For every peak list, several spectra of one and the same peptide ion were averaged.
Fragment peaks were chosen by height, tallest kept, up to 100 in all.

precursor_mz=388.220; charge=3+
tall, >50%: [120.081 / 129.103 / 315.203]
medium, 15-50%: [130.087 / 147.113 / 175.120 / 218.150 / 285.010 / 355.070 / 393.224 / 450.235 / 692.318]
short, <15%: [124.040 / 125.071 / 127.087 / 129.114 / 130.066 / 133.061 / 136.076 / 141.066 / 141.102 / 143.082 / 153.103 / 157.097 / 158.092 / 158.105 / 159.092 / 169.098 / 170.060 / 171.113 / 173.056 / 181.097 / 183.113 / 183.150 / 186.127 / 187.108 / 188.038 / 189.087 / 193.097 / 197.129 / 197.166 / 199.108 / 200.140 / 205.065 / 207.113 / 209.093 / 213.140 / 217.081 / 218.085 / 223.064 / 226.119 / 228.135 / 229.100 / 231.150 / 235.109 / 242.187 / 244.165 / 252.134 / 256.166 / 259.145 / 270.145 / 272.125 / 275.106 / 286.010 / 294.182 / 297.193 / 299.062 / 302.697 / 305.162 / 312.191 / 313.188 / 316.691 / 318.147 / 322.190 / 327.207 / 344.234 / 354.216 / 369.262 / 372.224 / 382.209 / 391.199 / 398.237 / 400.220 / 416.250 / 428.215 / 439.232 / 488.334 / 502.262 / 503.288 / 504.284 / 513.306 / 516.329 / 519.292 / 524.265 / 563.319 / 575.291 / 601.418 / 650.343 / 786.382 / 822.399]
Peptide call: IKVGDFSTPAK (99%)
Calculated monoisotopic mass: 1161.6394 Da; Share of listed intensity explained: 47%
Assignments: 147.11 [y(1)+], 218.15 [y(2)+], 315.20 [y(3)+], 158.11 [y(3)++], 416.25 [y(4)+], 503.29 [y(5)+], 822.40 [y(8)+], 242.19 [b(2)+], 513.31 [b(5)+], 129.10 [y(1)-H2O+], 130.09 [y(1)-NH3+], 200.14 [y(2)-H2O+], 297.19 [y(3)-H2O+], 398.24 [y(4)-H2O+], 252.13 [int(TPA-H2O)], 270.15 [int(TPA)], 272.13 [int(VGD)], 400.22 [int(KVGD)], 120.08 [imm F], 504.28 [y(5)+ isotope]

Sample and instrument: This one is from Escherichia coli. Fragment ions were generated by HCD.